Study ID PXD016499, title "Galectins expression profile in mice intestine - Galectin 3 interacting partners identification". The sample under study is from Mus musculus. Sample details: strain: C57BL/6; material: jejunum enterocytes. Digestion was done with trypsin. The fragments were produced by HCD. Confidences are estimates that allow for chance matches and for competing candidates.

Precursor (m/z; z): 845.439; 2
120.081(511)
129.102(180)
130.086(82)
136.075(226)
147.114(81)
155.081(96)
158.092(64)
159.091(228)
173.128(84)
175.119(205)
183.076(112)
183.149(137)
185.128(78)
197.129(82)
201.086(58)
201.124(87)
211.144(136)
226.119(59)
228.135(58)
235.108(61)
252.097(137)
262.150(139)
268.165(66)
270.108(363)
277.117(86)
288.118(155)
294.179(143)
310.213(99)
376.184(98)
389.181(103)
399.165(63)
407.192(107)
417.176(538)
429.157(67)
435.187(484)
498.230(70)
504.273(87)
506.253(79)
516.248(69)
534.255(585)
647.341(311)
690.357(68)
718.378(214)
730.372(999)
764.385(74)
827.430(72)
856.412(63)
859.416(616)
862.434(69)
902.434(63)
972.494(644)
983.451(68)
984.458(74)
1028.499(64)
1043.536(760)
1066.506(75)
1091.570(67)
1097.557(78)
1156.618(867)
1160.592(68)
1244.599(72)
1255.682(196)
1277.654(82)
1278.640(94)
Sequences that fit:
1. [+42.0106]-ASSFVLALEPELESR (90%)
Modifications: acetylation on the N-terminus | Calculated mass: 1688.8621 Da | Explained intensity: 69% | Bonds covered: 11 of 14 | Source protein: Dolichyl-diphosphooligosaccharide--protein glycosyltransferase subunit 1 (Rpn1, Q91YQ5) | Position in protein: 67-81 | Order not fixed by the main ion series: A1-S2, P10-E11, L12-E13
Marked peaks:
- y1, 175.119
- y2, 262.150
- y4, 504.273
- y6, 730.372
- y7, 859.416
- y8, 972.494
- y9, 1043.536
- y10, 1156.618
- y11, 1255.682
- b2, 201.086
- b3, 288.118
- b4, 435.187
- b5, 534.255
- b6, 647.341
- b7, 718.378
- y1-NH3, 158.092
- b2-H2O, 183.076
- b3-H2O, 270.108
- b4-H2O, 417.176
- b5-H2O, 516.248
- a4, 407.192
- int LA, 185.128
- int SF, 235.108
- imm. F, 120.081